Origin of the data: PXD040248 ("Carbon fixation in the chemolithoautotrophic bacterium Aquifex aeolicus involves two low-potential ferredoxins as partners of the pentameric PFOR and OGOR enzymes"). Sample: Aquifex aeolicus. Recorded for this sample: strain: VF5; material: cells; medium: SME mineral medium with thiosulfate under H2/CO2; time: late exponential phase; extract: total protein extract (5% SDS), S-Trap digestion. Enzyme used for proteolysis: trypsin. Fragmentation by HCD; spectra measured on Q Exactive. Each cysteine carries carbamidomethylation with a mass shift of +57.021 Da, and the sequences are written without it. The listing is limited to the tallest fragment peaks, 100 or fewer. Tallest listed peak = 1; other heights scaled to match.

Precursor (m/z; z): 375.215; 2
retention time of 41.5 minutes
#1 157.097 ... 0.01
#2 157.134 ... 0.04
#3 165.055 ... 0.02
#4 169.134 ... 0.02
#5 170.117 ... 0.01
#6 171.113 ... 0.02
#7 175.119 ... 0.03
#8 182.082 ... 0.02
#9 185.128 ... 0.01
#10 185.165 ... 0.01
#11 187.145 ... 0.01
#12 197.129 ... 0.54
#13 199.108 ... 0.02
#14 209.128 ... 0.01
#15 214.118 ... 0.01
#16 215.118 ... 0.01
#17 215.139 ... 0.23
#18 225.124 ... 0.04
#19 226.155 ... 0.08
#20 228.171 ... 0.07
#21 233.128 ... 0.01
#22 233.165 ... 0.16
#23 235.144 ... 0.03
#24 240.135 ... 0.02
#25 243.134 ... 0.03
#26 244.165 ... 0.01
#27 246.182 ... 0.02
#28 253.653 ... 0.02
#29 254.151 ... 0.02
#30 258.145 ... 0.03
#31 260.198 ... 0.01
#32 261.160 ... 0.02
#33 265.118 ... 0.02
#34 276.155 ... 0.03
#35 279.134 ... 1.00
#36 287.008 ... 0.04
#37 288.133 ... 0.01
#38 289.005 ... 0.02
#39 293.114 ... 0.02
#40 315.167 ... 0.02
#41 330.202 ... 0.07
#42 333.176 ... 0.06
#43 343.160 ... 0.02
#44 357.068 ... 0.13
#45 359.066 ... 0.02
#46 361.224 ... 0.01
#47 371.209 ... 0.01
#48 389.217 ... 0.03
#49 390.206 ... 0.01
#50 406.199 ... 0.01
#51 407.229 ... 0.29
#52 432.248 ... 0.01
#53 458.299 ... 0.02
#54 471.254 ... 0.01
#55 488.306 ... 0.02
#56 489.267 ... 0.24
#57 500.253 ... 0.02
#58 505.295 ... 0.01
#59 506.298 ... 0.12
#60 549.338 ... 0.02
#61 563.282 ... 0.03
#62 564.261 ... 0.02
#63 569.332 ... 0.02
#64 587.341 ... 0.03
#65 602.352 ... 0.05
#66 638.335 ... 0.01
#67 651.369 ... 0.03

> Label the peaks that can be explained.
276.155 y2 | 333.176 y3 | 432.248 y4 | 489.267 y5 | 602.352 y6 | 261.160 b2 | 258.145 y2-H2O | 315.167 y3-H2O | 471.254 y5-H2O | 233.165 a2

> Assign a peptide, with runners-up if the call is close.
1) FIGVGEK - very likely, 90%

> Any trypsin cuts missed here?
None were missed.

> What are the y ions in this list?
y2, y3, y4, y5 and y6.